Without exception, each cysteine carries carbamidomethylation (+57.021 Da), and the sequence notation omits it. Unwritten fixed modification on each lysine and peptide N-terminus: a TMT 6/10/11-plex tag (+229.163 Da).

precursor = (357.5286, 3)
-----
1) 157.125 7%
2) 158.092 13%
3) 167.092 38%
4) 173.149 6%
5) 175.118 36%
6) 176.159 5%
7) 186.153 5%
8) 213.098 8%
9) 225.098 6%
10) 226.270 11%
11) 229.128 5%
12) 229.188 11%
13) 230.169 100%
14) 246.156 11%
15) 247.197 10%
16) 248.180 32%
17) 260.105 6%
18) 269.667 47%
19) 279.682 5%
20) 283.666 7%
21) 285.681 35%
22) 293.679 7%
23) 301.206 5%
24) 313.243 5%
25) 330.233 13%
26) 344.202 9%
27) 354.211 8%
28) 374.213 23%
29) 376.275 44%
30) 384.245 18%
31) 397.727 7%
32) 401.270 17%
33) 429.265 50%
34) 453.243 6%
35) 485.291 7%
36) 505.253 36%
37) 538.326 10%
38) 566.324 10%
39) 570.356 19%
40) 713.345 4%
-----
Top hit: QAHMQAR (very strong, 99%)
Mods: only the fixed ones
Elemental formula: C41[13C]4H76N15[15N]O12S
Cleavages seen: 6 of 6
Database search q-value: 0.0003
Protein match: Dipeptidyl peptidase 3 (DPP3, Q9NY33)
Observed mass: 1069.564 Da
Ion assignments:
-----
1) 157.125 7% <?>
2) 158.092 13% <y1-NH3>
3) 167.092 38% <?>
4) 173.149 6% <?>
5) 175.118 36% <y1>
6) 176.159 5% <?>
7) 186.153 5% <?>
8) 213.098 8% <?>
9) 225.098 6% <?>
10) 226.270 11% <?>
11) 229.128 5% <y2-NH3>
12) 229.188 11% <?>
13) 230.169 100% <intact tag>
14) 246.156 11% <y2>
15) 247.197 10% <?>
16) 248.180 32% <?>
17) 260.105 6% <?>
18) 269.667 47% <?>
19) 279.682 5% <?>
20) 283.666 7% <b3^2>
21) 285.681 35% <?>
22) 293.679 7% <?>
23) 301.206 5% <?>
24) 313.243 5% <?>
25) 330.233 13% <a1>
26) 344.202 9% <?>
27) 354.211 8% <?>
28) 374.213 23% <y3>
29) 376.275 44% <?>
30) 384.245 18% <?>
31) 397.727 7% <?>
32) 401.270 17% <a2>
33) 429.265 50% <b2>
34) 453.243 6% <?>
35) 485.291 7% <?>
36) 505.253 36% <y4>
37) 538.326 10% <a3>
38) 566.324 10% <b3>
39) 570.356 19% <?>
40) 713.345 4% <y6>
-----

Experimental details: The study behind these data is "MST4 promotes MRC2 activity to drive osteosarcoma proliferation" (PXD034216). Species of origin: Homo sapiens. Cleavage enzyme: trypsin. MS/MS on Orbitrap Fusion, fragmentation by HCD.